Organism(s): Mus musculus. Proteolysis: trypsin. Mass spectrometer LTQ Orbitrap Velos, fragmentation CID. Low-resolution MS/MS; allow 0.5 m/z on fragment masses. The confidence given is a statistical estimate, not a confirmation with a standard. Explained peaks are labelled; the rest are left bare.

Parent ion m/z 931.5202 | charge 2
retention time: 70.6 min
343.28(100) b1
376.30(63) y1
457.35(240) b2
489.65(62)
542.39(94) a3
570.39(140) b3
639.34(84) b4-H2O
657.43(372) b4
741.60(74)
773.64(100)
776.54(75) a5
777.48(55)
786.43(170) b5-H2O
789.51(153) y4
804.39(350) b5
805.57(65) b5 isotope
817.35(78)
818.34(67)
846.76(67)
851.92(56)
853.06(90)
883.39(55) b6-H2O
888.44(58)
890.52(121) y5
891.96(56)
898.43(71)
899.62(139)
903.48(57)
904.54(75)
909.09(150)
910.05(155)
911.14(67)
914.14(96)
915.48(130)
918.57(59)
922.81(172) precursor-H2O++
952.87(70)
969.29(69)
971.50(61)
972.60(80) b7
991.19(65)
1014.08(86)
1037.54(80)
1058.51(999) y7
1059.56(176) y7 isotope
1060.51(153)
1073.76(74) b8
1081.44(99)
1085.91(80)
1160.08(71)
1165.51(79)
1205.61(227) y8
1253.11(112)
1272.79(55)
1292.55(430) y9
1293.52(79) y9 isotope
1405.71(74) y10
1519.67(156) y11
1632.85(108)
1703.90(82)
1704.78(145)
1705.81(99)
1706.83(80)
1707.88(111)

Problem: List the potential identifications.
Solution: [TMT6plex]-LNISFPATGC[Nethylmaleimide]QK[TMT6plex]
ID confidence: 99%

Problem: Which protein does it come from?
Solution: Small ribosomal subunit protein eS6 (Rps6, P62754), residues 3 to 14.

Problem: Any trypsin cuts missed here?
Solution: It has none.

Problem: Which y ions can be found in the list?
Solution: y1, y4, y5, y7, y8, y9, y10 and y11.

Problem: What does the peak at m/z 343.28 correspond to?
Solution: Peak at m/z 343.28, assigned b1: the first residue (L), charge 1+.